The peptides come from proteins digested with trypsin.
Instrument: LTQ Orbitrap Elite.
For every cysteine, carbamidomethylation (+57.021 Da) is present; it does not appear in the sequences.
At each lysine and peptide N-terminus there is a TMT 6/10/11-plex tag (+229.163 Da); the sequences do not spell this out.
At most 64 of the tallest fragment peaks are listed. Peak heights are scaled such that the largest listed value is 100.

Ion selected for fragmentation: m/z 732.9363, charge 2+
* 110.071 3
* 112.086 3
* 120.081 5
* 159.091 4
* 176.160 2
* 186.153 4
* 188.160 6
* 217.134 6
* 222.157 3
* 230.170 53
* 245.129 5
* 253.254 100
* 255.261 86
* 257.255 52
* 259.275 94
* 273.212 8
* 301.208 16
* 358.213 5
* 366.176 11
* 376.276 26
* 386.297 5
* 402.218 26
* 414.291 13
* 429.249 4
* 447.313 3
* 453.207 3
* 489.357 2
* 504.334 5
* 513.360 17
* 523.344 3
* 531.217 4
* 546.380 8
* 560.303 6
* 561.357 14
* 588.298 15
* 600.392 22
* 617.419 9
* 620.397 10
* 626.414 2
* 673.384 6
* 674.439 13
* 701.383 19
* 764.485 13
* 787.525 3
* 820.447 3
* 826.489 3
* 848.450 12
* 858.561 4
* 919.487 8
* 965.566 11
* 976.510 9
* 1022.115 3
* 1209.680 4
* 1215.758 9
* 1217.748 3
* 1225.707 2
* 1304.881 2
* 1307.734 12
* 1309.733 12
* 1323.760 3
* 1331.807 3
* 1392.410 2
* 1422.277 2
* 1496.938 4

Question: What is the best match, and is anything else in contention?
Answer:
1. GDWIFAGIK (99%)

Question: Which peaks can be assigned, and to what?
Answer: y1 +K = 376.28; y2 +I = 489.36; y3 +G = 546.38; y4 +A = 617.42; y5 +F = 764.49; b2 +GD = 402.22; b3 +W = 588.30; b4 +I = 701.38; b5 +F = 848.45; b6 +A = 919.49; b7 +G = 976.51; y4-NH3 = 600.39; a3 = 560.30; a4 = 673.38; immonium F = 120.08; immonium W = 159.09; intact tag = 230.17

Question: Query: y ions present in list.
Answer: y1, y2, y3, y4 and y5.

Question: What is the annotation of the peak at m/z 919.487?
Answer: At m/z 919.487: b6, corresponding to the first 6 residues (GDWIFA), charge 1+.

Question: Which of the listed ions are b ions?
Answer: b2, b3, b4, b5, b6 and b7.